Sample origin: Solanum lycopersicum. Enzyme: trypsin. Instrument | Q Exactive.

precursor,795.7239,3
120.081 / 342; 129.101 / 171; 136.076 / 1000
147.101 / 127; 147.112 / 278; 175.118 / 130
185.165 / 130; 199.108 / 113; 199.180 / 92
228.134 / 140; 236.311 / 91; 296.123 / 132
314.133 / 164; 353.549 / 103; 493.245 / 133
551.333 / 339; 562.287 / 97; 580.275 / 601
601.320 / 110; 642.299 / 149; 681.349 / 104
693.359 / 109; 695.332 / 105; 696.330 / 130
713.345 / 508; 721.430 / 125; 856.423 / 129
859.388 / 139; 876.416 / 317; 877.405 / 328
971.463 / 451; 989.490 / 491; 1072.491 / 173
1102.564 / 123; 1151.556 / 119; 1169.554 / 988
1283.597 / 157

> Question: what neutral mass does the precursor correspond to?
That works out to 2384.150 Da: (m/z − 1.00728) × 3.

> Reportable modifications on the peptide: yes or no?
No, none to report.

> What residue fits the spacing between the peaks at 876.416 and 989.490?
Difference 113.074, in line with leucine or isoleucine (L/I) (residue mass 113.084).

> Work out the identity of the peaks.
y1-18 129.101 | Imm-Y 136.076 | y1 147.112 | b2 199.108 | int IN 228.134 | int PTD-18 296.123 | int PTD 314.133 | y4 493.245 | y5 580.275 | b6 642.299 | y6 693.359 | b7-18 695.332 | b7-17 696.330 | b7 713.345 | y7 856.423 | b8-17 859.388 | b8 876.416 | y8 971.463 | b9 989.490 | y9 1072.491 | b10 1102.564 | y10-18 1151.556 | y10 1169.554 | y11 1283.597

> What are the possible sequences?
TPTEVNAYLINPTDYISSMQK (0.99)

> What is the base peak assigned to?
m/z 136.076: Imm-Y, the immonium ion of tyrosine.

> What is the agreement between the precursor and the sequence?
m/z (calc) = 795.7263; error = -3.0 ppm.

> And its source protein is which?
E1 ubiquitin-activating enzyme (LOC101253520, A0A3Q7I083), residues 687 to 707.

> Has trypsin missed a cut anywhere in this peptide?
No missed cleavages.